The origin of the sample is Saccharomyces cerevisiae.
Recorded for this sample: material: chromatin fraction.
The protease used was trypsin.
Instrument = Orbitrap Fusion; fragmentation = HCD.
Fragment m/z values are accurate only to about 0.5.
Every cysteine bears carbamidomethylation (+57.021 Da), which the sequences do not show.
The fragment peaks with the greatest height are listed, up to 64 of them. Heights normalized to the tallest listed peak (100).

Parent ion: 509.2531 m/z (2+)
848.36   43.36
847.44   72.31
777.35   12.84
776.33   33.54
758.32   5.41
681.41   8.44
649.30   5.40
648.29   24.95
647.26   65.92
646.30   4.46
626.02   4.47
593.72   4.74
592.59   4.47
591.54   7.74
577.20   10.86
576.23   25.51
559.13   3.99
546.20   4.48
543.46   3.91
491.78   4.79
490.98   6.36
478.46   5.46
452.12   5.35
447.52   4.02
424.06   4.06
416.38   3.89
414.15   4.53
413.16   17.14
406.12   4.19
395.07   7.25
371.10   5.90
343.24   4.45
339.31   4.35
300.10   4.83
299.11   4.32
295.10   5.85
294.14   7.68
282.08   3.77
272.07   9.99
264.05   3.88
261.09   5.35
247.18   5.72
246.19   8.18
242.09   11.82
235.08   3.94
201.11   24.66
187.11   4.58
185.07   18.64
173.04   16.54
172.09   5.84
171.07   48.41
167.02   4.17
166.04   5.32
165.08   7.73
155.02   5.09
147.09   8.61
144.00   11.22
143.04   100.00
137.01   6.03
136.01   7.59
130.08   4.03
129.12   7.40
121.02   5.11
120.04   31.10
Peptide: AVAEAYNNR(+10), probability 99%
Modifications: a heavy SILAC label on R9
Formula: C36[13C]6H66N10[15N]4O15
Calculated monoisotopic mass: 1016.4915 Da
Precursor error: +0.2 ppm
Explained intensity: 62%
Bonds covered: 7 of 8
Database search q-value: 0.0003
Organism: Saccharomyces cerevisiae
Neutral mass: 1016.492 Da
Peak assignments:
136.01 → imm Y
143.04 → a2
171.07 → b2
185.07 → y1
242.09 → b3
282.08 → y2-NH3
299.11 → y2
371.10 → b4
413.16 → y3
576.23 → y4
577.20 → y4 isotope
647.26 → y5
648.29 → y5 isotope
758.32 → y6-H2O
776.33 → y6
777.35 → y6 isotope
847.44 → y7
848.36 → y7 isotope